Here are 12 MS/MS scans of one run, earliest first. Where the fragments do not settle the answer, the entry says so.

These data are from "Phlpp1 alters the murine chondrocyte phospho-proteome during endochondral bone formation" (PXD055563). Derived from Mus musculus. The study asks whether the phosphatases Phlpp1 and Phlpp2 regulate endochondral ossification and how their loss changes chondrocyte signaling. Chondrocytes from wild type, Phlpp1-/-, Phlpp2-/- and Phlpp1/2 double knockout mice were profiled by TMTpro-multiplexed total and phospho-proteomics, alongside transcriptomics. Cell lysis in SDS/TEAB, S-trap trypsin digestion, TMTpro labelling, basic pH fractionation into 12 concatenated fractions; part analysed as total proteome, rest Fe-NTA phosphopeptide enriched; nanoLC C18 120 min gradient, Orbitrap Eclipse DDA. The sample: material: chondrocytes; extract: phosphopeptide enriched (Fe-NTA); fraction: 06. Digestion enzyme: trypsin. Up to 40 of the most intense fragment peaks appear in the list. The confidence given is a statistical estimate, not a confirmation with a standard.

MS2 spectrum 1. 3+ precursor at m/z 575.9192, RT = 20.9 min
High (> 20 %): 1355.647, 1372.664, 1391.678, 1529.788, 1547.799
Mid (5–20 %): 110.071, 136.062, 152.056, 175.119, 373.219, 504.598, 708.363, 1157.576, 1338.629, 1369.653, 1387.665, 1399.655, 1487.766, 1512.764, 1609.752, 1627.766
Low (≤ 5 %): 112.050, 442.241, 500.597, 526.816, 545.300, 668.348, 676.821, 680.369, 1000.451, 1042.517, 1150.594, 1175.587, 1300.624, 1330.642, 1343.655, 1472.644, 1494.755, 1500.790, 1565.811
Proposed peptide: [TMTpro]-GGS[Phospho]GYHSRS[Phospho]PTR 85%; else none of these 15%
Stretches of unproven order: G1-S9, P10-T11
Matched peaks: y1+ = 175.119, y3+ = 373.219, y4-H3PO4+ = 442.241, y9-H3PO4+ = 1042.517, b4-H3PO4+ = 545.300, b5-H3PO4+ = 708.363, immonium H = 110.071

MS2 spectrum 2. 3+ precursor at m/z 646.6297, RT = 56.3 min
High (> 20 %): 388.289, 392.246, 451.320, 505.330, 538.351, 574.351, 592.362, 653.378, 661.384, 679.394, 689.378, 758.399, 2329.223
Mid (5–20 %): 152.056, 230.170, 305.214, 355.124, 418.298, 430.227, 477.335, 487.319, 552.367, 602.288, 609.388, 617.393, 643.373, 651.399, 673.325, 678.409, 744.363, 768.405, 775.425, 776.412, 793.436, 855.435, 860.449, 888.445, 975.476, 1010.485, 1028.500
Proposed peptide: [TMTpro]-LSSSSS[Phospho]NDS[Phospho]GTK[TMTpro] 70%; else [TMTpro]-LSSSS[Phospho]SNDS[Phospho]GTK[TMTpro] 25%
The peaks do not settle the modification site.
Matched peaks, assuming the first: y1+ = 451.320, y2+ = 552.367, y3+ = 609.388, b1+ = 418.298, b2+ = 505.330, b3+ = 592.362, b4+ = 679.394, y4-H3PO4+ = 678.409, y5-H3PO4+ = 793.436, b2-H2O+ = 487.319, b3-H2O+ = 574.351, b4-H2O+ = 661.384, a2+ = 477.335, a4+ = 651.399, intact tag = 305.214

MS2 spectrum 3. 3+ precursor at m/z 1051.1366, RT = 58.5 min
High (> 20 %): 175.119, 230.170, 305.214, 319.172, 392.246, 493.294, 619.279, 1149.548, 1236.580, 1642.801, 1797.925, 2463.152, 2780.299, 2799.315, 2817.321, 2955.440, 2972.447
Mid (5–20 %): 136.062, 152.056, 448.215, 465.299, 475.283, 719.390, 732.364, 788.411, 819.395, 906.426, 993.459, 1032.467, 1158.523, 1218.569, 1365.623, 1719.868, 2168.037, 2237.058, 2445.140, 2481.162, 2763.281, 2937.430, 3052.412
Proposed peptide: [TMTpro]-STPES[Phospho]GES[Phospho]DK[TMTpro]ESVGSSSLGNEGSR 99%
Stretches of unproven order: P3-E4, S5-D9, V13-G14, G19-N20, G22-S23
Matched peaks: y1+ = 175.119, y3+ = 319.172, y4+ = 448.215, y6+ = 619.279, y7+ = 732.364, y8+ = 819.395, y9+ = 906.426, y10+ = 993.459, y12+ = 1149.548, y13+ = 1236.580, y14+ = 1365.623, y15+ = 1797.925, b1+ = 392.246, b2+ = 493.294, b4+ = 719.390, y11-H2O+ = 1032.467, y13-H2O+ = 1218.569, y19-H3PO4+ = 2168.037, b2-H2O+ = 475.283, b5-H3PO4+ = 788.411, a2+ = 465.299, intact tag = 305.214

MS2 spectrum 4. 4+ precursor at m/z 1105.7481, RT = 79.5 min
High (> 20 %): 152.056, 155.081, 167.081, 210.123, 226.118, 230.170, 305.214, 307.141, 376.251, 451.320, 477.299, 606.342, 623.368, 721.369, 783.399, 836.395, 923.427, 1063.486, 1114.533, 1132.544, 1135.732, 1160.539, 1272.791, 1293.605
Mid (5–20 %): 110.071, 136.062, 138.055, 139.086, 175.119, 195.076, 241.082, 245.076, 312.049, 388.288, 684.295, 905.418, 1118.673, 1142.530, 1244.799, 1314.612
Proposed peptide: [TMTpro]-ATEDDSAS[Phospho]PPGATSDAEPGDEERPGLQVDC[Carbamidomethyl]VVC[Carbamidomethyl]GDK[TMTpro] 90%
Stretches of unproven order: A7-V32, G34-D35
Matched peaks: y1+ = 451.320, y3+ = 623.368, y4+ = 783.399, b1+ = 376.251, b2+ = 477.299, b3+ = 606.342, b4+ = 721.369, b5+ = 836.395, b6+ = 923.427, b6-H2O+ = 905.418, b8-H3PO4+ = 1063.486, b9-H3PO4+ = 1160.539, b11-H3PO4+ = 1314.612, internal PG = 155.081, internal PGA = 226.118, internal ED = 245.076, internal PGDEER = 684.295, intact tag = 305.214

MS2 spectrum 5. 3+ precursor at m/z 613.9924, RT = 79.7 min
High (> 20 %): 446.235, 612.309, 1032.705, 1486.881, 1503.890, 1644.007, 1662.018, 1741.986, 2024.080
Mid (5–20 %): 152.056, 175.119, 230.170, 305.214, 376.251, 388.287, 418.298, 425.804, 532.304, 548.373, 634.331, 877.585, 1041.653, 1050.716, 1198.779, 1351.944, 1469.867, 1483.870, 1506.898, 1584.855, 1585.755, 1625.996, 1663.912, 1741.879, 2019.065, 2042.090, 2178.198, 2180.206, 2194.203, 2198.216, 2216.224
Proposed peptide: [TMTpro]-LK[TMTpro]LS[Phospho]PS[Phospho]PSSR 99%
Stretches of unproven order: L3-S6, P7-S9
Matched peaks: y1+ = 175.119, y4+ = 446.235, b1+ = 418.298, b2++ = 425.804, y6-H3PO4+ = 612.309, b4-H3PO4+ = 1032.705, intact tag = 305.214

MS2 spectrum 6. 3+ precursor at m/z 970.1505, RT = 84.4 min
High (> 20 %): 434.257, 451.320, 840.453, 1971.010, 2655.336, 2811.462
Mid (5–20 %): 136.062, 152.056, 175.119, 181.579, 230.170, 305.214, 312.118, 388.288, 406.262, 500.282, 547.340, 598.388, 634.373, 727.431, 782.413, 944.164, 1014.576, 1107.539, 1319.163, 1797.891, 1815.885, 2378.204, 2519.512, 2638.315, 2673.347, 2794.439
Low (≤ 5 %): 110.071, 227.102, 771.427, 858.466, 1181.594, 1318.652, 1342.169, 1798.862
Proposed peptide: [TMTpro]-ELSHS[Phospho]PPRENSFESSLEFK[TMTpro] 55%; else [TMTpro]-ELSHSPPRENS[Phospho]FESSLEFK[TMTpro] 40%
The peaks do not settle the modification site.
Matched peaks, assuming the first: y1+ = 451.320, y2+ = 598.388, y3+ = 727.431, y6+ = 1014.576, y14+ = 1971.010, b1+ = 434.257, b2+ = 547.340, b3+ = 634.373, b4+ = 771.427, b5-H3PO4+ = 840.453, a1+ = 406.262, immonium H = 110.071, intact tag = 305.214

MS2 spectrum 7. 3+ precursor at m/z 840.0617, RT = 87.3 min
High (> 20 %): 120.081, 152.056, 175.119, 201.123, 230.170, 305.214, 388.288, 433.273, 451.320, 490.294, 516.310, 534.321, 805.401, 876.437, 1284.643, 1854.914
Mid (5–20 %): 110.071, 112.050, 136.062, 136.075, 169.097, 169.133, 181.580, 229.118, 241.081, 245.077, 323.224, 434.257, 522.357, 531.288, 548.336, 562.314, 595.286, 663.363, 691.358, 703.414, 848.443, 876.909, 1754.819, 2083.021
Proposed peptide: [TMTpro]-EAGENAPVLS[Phospho]DDELVSM[Oxidation]SVR 85%; else none of these 15%
Stretches of unproven order: A2-G3, P7-V15, S16-V19
Matched peaks: y1+ = 175.119, y5+ = 595.286, b1+ = 434.257, b3+ = 562.314, b4+ = 691.358, b5+ = 805.401, b6+ = 876.437, y5-CH4SO+ = 531.288, a3+ = 534.321, a4+ = 663.363, a6+ = 848.443, intact tag = 305.214

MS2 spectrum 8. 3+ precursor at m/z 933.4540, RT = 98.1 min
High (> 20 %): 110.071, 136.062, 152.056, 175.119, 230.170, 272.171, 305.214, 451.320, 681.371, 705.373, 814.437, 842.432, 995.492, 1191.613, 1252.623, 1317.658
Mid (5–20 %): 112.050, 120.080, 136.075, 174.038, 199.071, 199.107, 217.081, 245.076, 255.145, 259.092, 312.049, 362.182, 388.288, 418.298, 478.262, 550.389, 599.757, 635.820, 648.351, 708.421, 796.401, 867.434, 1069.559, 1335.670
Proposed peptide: [TMTpro]-LDDGHLNNSLGS[Phospho]PVQADVYFPR 95%
Stretches of unproven order: N8-S9, L10-S12, P13-V14, V18-F20
Matched peaks: y1+ = 175.119, y2+ = 272.171, y5+ = 681.371, y6+ = 796.401, y7+ = 867.434, y8+ = 995.492, y10+ = 1191.613, b1+ = 418.298, b3+ = 648.351, b4+ = 705.373, b5+ = 842.432, b6++ = 478.262, b7+ = 1069.559, b9++ = 635.820, y2-NH3+ = 255.145, y12-H3PO4+ = 1317.658, b9-H2O+ = 1252.623, a5+ = 814.437, immonium H = 110.071, immonium F = 120.080, immonium Y = 136.075, intact tag = 305.214

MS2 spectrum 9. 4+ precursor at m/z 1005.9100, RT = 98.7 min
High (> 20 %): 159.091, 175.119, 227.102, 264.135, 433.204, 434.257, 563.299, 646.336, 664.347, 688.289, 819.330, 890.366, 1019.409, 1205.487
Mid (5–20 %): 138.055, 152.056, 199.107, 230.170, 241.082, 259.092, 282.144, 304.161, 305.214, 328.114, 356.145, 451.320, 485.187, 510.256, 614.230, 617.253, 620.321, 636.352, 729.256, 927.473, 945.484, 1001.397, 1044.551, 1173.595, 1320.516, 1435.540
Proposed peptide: [TMTpro]-EETPPSVEPEEEEDTEDAGLDDWEAMAS[Phospho]DEER 99%
Stretches of unproven order: P4-S6, P9-D29
Matched peaks: y1+ = 175.119, y2+ = 304.161, y3+ = 433.204, b1+ = 434.257, b2+ = 563.299, b3+ = 664.347, b6+ = 945.484, b7+ = 1044.551, b8+ = 1173.595, y5-H3PO4+ = 617.253, y6-H3PO4+ = 688.289, y7-H3PO4+ = 819.330, y8-H3PO4+ = 890.366, y9-H3PO4+ = 1019.409, y10-H3PO4+ = 1205.487, y11-H3PO4+ = 1320.516, y12-H3PO4+ = 1435.540, b3-H2O+ = 646.336, b6-H2O+ = 927.473, a3+ = 636.352, internal TP = 199.107, internal EP = 227.102, internal EE-H2O = 241.082, internal EE = 259.092, internal PPS-H2O = 264.135, internal PPS = 282.144, internal EPE = 356.145, internal EPEE = 485.187, internal PPSVE = 510.256, internal PEEEE = 614.230, internal PEEEED = 729.256, immonium W = 159.091, intact tag = 305.214

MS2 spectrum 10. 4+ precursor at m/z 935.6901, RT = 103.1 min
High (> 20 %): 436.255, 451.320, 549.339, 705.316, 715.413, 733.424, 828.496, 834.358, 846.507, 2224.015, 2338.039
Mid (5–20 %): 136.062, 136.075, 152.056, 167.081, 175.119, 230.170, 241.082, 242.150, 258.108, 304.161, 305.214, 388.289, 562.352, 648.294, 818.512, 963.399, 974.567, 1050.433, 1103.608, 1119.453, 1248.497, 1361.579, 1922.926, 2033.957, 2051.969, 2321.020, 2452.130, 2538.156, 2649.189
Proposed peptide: [TMTpro]-MLPSLQESLDGDEK[TMTpro]ELES[Phospho]SEEGGSAEER 90%; else [TMTpro]-MLPSLQESLDGDEK[TMTpro]ELESS[Phospho]EEGGSAEER 5%
The peaks do not settle the modification site.
Stretches of unproven order: P3-S4, S8-S18, G23-E26
Matched peaks, assuming the first: y1+ = 175.119, y2+ = 304.161, y6+ = 648.294, y7+ = 705.316, y8+ = 834.358, y9+ = 963.399, y10+ = 1050.433, b1+ = 436.255, b2+ = 549.339, b4+ = 733.424, b5+ = 846.507, b6+ = 974.567, b7+ = 1103.608, y11-H3PO4+ = 1119.453, y12-H3PO4+ = 1248.497, y13-H3PO4+ = 1361.579, y15-H3PO4+ = 1922.926, y16-H3PO4+ = 2051.969, y18-H3PO4+ = 2224.015, y20-H3PO4+ = 2452.130, b4-H2O+ = 715.413, b5-H2O+ = 828.496, a5+ = 818.512, internal LQ = 242.150, internal QE = 258.108, internal EK[TMTpro] = 562.352, intact tag = 305.214

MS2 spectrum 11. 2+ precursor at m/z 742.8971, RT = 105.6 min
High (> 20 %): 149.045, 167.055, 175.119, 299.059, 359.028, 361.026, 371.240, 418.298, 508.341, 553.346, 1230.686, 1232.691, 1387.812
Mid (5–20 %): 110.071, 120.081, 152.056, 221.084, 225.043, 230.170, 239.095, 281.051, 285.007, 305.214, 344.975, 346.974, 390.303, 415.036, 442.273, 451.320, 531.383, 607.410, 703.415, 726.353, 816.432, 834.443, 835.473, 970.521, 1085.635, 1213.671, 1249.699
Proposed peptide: [TMTpro]-LLMGDLS[Phospho]PVR 99%
Stretches of unproven order: M3-S7, P8-V9
Matched peaks: y1+ = 175.119, y3+ = 371.240, b1+ = 418.298, b2+ = 531.383, y5-H3PO4+ = 553.346, a1+ = 390.303, intact tag = 305.214

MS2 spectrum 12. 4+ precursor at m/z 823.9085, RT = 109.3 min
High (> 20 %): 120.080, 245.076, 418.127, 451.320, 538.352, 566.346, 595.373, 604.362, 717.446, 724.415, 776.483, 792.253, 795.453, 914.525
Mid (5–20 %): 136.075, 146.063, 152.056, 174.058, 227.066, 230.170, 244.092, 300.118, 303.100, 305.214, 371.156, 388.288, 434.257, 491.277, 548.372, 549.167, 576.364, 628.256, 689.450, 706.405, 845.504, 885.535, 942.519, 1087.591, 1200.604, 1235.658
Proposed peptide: [TMTpro]-EGLLPASDQEAGGPSDIFSSSS[Phospho]PLDK[TMTpro] 85%; else none of these 15%
Stretches of unproven order: P5-A6, S7-D8, Q9-S22, P23-L24
Matched peaks: y1+ = 451.320, y2+ = 566.346, y4+ = 776.483, b1+ = 434.257, b2+ = 491.277, b3+ = 604.362, b4+ = 717.446, b6+ = 885.535, b8+ = 1087.591, y5-H3PO4+ = 845.504, a3+ = 576.364, a4+ = 689.450, internal DQ = 244.092, internal PSD = 300.118, internal PASD = 371.156, internal PASDQE = 628.256, immonium F = 120.080, intact tag = 305.214